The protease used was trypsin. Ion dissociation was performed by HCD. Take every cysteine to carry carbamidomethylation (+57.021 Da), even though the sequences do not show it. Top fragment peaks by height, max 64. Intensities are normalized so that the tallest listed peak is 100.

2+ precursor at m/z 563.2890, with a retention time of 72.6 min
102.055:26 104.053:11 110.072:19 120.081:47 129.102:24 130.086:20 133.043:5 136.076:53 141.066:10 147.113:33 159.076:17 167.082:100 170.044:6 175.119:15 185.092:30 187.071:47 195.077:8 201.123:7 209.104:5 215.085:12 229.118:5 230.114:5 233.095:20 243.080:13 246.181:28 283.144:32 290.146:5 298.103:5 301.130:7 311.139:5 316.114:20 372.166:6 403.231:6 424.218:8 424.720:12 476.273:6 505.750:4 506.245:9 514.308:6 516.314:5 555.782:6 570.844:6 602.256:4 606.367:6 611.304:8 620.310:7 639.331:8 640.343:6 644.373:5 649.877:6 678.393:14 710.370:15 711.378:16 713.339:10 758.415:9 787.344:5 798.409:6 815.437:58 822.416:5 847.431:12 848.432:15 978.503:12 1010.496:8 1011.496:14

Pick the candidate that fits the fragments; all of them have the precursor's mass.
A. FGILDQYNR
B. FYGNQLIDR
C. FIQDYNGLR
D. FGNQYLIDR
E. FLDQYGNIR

B

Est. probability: 0.99
Peak assignments:
- y1, 175.12
- y2, 290.15
- y3, 403.23
- y4, 516.31
- y5, 644.37
- y6, 758.42
- y7, 815.44
- y8, 978.50
- b2, 311.14
- y7-NH3, 798.41
- a2, 283.14
- immonium F, 120.08
- immonium Y, 136.08